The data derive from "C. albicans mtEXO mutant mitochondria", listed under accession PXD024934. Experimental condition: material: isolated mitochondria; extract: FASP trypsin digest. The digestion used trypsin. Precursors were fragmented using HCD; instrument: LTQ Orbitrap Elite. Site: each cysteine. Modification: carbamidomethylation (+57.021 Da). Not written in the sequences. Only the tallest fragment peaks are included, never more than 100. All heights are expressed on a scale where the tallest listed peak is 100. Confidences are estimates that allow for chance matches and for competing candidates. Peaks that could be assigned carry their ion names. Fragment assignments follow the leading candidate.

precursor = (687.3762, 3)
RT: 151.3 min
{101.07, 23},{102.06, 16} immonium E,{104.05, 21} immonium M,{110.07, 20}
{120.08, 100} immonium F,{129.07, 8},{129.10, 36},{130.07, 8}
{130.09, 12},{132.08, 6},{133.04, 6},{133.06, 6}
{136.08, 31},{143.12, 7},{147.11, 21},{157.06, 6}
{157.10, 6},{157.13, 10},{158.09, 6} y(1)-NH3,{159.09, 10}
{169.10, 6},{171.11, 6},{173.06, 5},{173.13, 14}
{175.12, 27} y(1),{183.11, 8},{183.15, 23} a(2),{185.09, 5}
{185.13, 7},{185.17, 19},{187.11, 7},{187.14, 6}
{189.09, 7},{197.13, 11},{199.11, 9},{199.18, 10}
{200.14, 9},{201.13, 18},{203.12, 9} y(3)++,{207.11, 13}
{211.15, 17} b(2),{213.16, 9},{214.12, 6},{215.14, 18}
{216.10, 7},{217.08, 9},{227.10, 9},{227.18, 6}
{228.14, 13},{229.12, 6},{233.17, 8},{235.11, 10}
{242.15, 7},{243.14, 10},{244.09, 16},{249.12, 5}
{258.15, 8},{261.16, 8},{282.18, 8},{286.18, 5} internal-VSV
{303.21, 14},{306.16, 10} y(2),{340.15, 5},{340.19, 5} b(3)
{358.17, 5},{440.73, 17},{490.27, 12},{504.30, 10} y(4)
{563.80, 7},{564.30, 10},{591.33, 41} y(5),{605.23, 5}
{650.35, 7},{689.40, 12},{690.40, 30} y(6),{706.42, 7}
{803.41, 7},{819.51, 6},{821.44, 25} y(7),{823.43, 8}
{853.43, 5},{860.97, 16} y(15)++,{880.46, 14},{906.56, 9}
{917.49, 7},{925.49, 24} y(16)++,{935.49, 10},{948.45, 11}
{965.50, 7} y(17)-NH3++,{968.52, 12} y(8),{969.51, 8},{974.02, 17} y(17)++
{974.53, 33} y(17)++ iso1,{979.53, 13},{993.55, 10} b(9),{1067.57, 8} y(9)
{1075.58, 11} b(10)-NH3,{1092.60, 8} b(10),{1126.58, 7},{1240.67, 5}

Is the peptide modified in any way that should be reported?
No modifications to list.

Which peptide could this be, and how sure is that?
  LPEGTRPIEVFMVSVVMR | 0.95
  LPEGTRPEIVFMVSVVMR | 0.05

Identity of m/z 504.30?
It is y(4) at m/z 504.30: the last 4 residues (VVMR), charge 1+.

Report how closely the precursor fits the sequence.
The calculated value is m/z 687.3726, and the resulting error is +5.3 ppm.